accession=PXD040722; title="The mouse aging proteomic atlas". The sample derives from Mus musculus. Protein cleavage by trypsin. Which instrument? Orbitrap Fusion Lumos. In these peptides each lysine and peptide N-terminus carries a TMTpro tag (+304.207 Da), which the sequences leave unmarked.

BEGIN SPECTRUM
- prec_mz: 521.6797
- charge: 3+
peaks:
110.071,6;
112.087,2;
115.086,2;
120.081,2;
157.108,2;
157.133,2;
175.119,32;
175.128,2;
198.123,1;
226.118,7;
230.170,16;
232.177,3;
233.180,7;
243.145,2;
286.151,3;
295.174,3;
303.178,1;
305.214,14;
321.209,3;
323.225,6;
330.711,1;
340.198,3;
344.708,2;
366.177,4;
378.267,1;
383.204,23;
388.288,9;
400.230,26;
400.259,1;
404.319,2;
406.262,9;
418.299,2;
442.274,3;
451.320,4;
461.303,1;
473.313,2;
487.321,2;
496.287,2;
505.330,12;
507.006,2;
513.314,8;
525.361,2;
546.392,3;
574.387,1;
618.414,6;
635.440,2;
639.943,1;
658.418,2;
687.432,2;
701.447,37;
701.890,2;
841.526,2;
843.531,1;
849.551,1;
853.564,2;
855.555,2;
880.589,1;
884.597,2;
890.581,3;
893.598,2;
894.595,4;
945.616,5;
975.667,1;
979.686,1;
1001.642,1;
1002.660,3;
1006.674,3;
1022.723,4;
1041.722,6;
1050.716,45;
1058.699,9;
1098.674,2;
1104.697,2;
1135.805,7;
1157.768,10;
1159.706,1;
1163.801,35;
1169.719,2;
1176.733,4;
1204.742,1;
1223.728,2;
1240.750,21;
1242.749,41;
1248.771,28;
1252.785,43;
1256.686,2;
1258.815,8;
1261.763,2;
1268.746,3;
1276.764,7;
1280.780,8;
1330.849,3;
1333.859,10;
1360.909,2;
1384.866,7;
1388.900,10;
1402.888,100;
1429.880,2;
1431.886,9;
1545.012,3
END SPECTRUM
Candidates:
  TVLKIPQR, 0.99
Formula: C59[13C]14H129N15[15N]4O17 | Monoisotopic mass: 1562.0165 Da | Explained intensity: 35% | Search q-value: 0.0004 | Taxon: Mus musculus | Neutral mass: 1562.017 Da
Marked peaks: R-NH3 immonium at 112.09, y1-H2O at 157.11, y1 at 175.12, y2-NH3 at 286.15, y2 at 303.18, cleaved tag at 305.21, a1 at 378.27, y3-NH3 at 383.20, y3 at 400.23, b1 at 406.26, y5^2 at 473.31, b2-H2O at 487.32, y4-NH3 at 496.29, b2 at 505.33, y4 at 513.31, b3 at 618.41, y5 at 945.62, a4 at 1022.72, b4 at 1050.72, y6 at 1058.70, a5 at 1135.81, y7 at 1157.77, b5 at 1163.80, a7 at 1360.91, b7 at 1388.90